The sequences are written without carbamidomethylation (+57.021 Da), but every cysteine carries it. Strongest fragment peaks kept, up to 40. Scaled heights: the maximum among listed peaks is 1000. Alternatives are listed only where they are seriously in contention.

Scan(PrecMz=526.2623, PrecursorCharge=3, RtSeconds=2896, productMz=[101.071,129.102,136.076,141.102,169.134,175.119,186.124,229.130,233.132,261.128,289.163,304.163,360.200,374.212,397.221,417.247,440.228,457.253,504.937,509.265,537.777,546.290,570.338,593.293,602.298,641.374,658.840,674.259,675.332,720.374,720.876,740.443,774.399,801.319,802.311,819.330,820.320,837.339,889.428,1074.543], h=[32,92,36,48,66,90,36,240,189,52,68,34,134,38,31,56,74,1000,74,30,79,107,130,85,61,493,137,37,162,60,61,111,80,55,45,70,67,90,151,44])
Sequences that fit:
- GASTGYDNAVALPAGGR [99%]
Modified residues: none
Formula: C66H105N21O24
Precursor error: +0.6 ppm
Share of listed intensity explained: 58%
Backbone bonds with an ion: 7 of 16
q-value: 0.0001
Precursor neutral mass: 1575.765 Da
Peak identities:
mz,ion
175.119,y1
289.163,y3
360.200,y4
457.253,y5
229.130,y5 2+
570.338,y6
641.374,y7
740.443,y8
837.339,b9
440.228,y5-NH3
819.330,b9-H2O
820.320,b9-NH3
101.071,a2
136.076,Imm-Y
Probably mixed in: M(ox)LLEGKDVEEIER [z=3] - b2 261.128, y2 304.163, b3 374.212, y3 417.247, y4 546.290, y5 675.332, y6 774.399, y7 889.428, y9 1074.543

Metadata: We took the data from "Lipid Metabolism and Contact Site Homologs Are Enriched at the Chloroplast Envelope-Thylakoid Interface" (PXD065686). Source species: Lathyrus oleraceus. Sample conditions: material: chloroplast membrane fraction; extract: sucrose gradient membrane fraction, in-gel tryptic digest. The protease used was trypsin. Recorded on Orbitrap Eclipse.